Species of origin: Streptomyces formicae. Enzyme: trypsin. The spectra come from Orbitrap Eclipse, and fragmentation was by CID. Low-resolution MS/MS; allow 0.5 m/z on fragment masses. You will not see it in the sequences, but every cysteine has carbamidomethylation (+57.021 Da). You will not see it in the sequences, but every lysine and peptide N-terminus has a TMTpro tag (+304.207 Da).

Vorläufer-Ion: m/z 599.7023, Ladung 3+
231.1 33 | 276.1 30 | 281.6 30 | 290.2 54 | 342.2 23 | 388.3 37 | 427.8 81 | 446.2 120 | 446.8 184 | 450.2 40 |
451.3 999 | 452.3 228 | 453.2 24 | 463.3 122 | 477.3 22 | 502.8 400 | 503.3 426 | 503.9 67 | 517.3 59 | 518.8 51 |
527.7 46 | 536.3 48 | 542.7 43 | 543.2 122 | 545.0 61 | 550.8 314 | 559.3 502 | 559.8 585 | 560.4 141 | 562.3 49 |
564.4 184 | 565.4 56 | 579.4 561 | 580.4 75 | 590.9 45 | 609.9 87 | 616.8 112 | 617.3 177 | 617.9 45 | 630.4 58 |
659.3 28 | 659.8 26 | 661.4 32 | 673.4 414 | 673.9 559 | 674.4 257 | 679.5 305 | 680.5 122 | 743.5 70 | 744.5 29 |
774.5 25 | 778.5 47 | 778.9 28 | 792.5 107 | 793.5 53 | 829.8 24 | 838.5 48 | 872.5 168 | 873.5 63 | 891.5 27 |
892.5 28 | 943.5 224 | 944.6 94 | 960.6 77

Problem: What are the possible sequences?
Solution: M[Oxidation]QGRVLIDIK
ID confidence: 99%

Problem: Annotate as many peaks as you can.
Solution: b5^2+ at 446.8, y1 at 451.3, y6^2+ at 502.8, b7^2+ at 559.8, b2-18 at 562.3, y2 at 564.4, y2 isotope at 565.4, y8^2+ at 609.9, b8^2+ at 617.3, y3-18 at 661.4, y9^2+ at 673.4, y3 at 679.5, y3 isotope at 680.5, y4 at 792.5, b5 at 892.5